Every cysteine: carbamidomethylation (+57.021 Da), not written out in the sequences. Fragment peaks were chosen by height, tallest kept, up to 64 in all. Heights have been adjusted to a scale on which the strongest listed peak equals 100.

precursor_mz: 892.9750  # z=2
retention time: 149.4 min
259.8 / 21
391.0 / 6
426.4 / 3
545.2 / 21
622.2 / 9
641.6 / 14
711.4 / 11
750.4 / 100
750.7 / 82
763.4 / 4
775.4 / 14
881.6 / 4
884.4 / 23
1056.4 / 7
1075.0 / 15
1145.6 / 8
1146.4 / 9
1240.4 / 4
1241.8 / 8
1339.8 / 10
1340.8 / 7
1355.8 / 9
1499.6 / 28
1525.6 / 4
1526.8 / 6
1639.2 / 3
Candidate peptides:
1. SVVPAWAGLETEVGEIK (99%)
Modifications: none | Theoretical neutral mass: 1783.9356 Da | Error: -0.1 ppm | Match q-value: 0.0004 | Protein match: Ketose-bisphosphate aldolase class-II (dsmv_0439, S7UXR3) | Protein positions: 164-180 | Protein's organism: Desulfococcus multivorans | Neutral mass: 1783.935 Da | Order taken from the database: S1-V3, P4-W6, G8-L9, T11-E12, G14-E15, I16-K17
Matched peaks: 750.7 = y14++, 1499.6 = y14+, 545.2 = y5+, 775.4 = y7+, 711.4 = b7+, 1339.8 = b13+, 622.2 = b6-H2O+, 1145.6 = y11+, 1340.8 = b13+ isotope, 1056.4 = y10-H2O+, 881.6 = b9+, 1240.4 = b12+, 1525.6 = b15+, 426.4 = a5+

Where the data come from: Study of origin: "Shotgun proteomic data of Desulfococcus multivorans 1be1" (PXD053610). Organism of origin: Desulfococcus multivorans DSM 2059. Proteogenomic study of how Desulfobacteraceae sulfate-reducing bacteria achieve nutritional versatility. Desulfococcus multivorans 1be1 was grown on many single substrates (17 conditions), and whole-cell soluble proteomes from three biological replicates per substrate were profiled by shotgun LC-MS/MS to find substrate-specific and constitutive proteins. The protein sample was treated with trypsin for digestion. MS/MS acquired on Bruker Daltonics amaZon series. Fragment masses are of low resolution, good to about 0.5 m/z.